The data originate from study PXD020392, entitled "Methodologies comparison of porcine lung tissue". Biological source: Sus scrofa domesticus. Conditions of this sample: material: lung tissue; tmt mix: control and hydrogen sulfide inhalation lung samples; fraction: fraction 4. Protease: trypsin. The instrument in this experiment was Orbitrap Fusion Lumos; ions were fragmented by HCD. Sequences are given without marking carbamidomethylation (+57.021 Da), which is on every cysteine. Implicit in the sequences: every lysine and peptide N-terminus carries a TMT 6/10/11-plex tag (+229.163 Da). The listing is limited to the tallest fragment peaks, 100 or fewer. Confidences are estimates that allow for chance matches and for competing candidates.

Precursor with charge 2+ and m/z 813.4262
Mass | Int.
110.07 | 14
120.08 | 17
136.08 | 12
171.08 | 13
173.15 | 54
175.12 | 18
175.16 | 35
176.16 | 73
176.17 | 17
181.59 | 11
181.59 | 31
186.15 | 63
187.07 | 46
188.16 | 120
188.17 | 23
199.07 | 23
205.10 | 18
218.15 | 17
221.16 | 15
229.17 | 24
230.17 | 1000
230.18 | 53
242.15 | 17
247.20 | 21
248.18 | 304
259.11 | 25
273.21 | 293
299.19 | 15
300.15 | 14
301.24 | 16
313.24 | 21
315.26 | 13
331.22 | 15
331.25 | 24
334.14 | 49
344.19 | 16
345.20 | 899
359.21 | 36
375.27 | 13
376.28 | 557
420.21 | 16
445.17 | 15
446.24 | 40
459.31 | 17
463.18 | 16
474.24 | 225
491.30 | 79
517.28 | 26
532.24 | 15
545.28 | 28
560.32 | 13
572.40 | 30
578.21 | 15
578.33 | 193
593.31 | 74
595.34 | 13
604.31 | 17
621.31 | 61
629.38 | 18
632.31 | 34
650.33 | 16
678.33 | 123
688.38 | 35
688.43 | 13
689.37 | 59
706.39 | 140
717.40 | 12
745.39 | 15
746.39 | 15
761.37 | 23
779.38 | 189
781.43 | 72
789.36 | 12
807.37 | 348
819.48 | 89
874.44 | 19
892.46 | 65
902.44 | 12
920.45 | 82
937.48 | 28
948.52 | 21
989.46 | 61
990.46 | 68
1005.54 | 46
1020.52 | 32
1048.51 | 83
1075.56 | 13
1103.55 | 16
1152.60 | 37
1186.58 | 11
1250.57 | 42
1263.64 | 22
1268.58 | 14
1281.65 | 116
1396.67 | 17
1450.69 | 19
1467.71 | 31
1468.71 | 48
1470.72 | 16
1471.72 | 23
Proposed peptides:
1) N[+0.9840]EFGEIQSDK (confident)
Monoisotopic mass: 1624.8350 Da
Share of listed intensity explained: 69%
Observed mass: 1624.838 Da
Order not fixed by the main ion series: none
Interpreted peaks: y1 (376.28), y2 (491.30), y3 (578.33), y4 (706.39), y5 (819.48), y6 (948.52), y7 (1005.54), y8 (1152.60), y9 (1281.65), b1 (345.20), b2 (474.24), b3 (621.31), b4 (678.33), b5 (807.37), b6 (920.45), b7 (1048.51), b9 (1250.57), y3-H2O (560.32), y4-H2O (688.38), y4-NH3 (689.37), y9-H2O (1263.64), b5-H2O (789.36), b6-H2O (902.44), a2 (446.24), a3 (593.31), a4 (650.33), a5 (779.38), a6 (892.46), a7 (1020.52), int(GE) (187.07), int(FG) (205.10), int(IQ) (242.15), int(GEI) (300.15), int(EFG) (334.14), int(EFGE) (463.18), imm. F (120.08), tag ion (230.17)